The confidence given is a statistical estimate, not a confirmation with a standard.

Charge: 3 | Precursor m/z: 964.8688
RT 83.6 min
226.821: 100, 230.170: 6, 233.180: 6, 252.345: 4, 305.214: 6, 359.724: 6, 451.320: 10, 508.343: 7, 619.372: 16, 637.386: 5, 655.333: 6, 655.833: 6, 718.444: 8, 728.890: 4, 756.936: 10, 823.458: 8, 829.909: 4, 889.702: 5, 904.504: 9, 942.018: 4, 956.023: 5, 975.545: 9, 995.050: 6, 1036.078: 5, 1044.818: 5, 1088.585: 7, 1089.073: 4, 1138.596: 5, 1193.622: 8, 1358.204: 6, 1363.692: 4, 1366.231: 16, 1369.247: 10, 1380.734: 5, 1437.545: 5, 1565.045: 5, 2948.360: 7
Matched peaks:
y1+: 451.320
y2+: 508.343
y3+: 637.386
y4+: 823.458
y8++: 756.936
y12++: 995.050
b3+: 619.372
b4+: 718.444
b6+: 904.504
b7+: 975.545
b8+: 1138.596
b10+: 1380.734
b10-NH3+: 1363.692
intact tag: 305.214
Top candidate: [TMTpro]-SNLVADAYLEGAK[TMTpro]EWEGK[TMTpro]
Certainty: secure, 99%
Runners-up: nothing close
Chemical formula: C112[13C]21H209N25[15N]6O39; Precursor mass error: -0.2 ppm; Cleavages seen: 10 of 17; Protein match: Small ribosomal subunit protein uS2 (rpsB, Q6MGY6); Location: 214-231; Taxon: Bdellovibrio bacteriovorus; Cleavage: one end was not made by the enzyme

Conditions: Enzyme used for proteolysis: trypsin. Spectra were acquired on Orbitrap Fusion Lumos.